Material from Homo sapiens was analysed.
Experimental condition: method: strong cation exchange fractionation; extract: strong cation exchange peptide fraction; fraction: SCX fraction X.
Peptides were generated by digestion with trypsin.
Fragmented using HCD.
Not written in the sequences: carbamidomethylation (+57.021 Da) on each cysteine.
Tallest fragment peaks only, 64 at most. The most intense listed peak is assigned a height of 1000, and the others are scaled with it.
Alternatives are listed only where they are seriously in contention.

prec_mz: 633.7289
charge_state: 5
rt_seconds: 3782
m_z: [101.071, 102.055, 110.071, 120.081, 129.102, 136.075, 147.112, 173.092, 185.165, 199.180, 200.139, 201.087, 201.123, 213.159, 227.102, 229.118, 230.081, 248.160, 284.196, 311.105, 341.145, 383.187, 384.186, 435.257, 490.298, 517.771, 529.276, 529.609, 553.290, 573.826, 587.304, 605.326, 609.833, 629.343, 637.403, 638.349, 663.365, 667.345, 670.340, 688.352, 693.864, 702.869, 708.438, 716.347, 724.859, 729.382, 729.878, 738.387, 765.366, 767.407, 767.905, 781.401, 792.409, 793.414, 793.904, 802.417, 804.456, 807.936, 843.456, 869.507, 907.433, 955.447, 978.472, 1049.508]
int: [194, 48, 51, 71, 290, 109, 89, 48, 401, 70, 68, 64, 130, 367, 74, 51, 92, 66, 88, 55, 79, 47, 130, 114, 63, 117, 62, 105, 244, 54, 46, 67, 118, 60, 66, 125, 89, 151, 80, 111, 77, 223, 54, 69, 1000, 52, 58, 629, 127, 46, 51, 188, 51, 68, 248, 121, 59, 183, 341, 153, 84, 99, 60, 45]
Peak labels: 724.859 [b_13++], 738.387 [y_13++], 129.102 [y_1-H2O], 793.904 [y_14-NH3++], 553.290 [b_10++], 702.869 [y_12++], 101.071 [imm. Q], 781.401 [b_14++], 667.345 [b_12++], 201.123 [internal SL], 638.349 [y_11++], 802.417 [y_14++], 609.833 [b_11++], 517.771 [b_9++], 147.112 [y_1], 693.864 [y_12-H2O++], 716.347 [b_13-NH3++], 793.414 [y_14-H2O++], 200.139 [b_2], 248.160 [y_2], 201.087 [internal EA], 490.298 [y_4], 629.343 [y_11-H2O++], 804.456 [y_7], 729.878 [y_13-NH3++], 573.826 [y_10++], 729.382 [y_13-H2O++], 229.118 [internal LD], 110.071 [imm. H], 173.092 [internal EA-CO], 102.055 [imm. E]
Candidate sequences: {"KALQEAHQQALDDLQAEEDKVNSLNKTK": "99%"}
Calculated monoisotopic mass: 3163.6109 Da
Mass error: -0.9 ppm
Intensity explained: 57%
Species: Homo sapiens
Order taken from the database: K1-A2, L3-Q9, D19-V21, N22-L24, N25-K26